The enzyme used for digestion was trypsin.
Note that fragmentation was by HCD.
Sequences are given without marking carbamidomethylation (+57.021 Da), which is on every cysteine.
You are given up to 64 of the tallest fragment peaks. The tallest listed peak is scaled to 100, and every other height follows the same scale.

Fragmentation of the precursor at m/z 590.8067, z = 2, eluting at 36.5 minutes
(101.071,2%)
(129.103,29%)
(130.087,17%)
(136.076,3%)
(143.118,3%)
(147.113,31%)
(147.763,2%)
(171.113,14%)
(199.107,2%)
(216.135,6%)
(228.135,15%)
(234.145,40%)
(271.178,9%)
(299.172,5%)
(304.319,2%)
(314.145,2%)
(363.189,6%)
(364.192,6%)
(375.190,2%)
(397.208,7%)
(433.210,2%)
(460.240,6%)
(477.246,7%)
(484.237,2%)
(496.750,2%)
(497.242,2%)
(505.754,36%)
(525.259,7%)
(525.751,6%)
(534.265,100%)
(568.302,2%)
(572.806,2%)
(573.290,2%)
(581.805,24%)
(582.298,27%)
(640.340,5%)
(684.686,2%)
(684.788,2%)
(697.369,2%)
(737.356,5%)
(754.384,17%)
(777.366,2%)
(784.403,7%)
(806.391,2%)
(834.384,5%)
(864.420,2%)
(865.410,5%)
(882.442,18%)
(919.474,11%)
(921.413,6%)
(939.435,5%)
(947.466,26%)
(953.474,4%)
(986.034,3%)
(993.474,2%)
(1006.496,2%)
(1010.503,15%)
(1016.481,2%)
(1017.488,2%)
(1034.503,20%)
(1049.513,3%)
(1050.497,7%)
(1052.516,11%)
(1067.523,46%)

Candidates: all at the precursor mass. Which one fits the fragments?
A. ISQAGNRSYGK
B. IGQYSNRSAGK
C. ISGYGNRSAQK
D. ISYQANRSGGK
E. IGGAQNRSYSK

The answer is E. Number of matched b and y ions: 5 for A, 9 for B, 4 for C, 5 for D and 20 for E.

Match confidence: almost certain
Marked peaks: 534.265 = y10++, 1067.523 = y10, 234.145 = y2, 505.754 = y9++, 147.113 = y1, 129.103 = y1-H2O, 582.298 = precursor-NH3++, 947.466 = b9, 581.805 = precursor-H2O++, 1034.503 = b10, 882.442 = y7, 754.384 = y6, 130.087 = y1-NH3, 228.135 = b3, 1010.503 = y9, 171.113 = b2, 919.474 = a9, 271.178 = a4, 1050.497 = y10-NH3, 784.403 = b8, 397.208 = y3, 477.246 = y8++, 525.259 = y10-H2O++, 525.751 = y10-NH3++, 216.135 = y2-H2O, 737.356 = y6-NH3, 640.340 = y5, 865.410 = y7-NH3, 299.172 = b4, 953.474 = y8, 136.076 = immonium Y, 1049.513 = y10-H2O, 143.118 = a2, 497.242 = y9-NH3++, 314.145 = int(AQN), 697.369 = b7, 433.210 = y7-NH3++, 1017.488 = b10-H2O iso1, 101.071 = immonium Q, 484.237 = y4, 496.750 = y9-H2O++, 1016.481 = b10-H2O, 993.474 = y9-NH3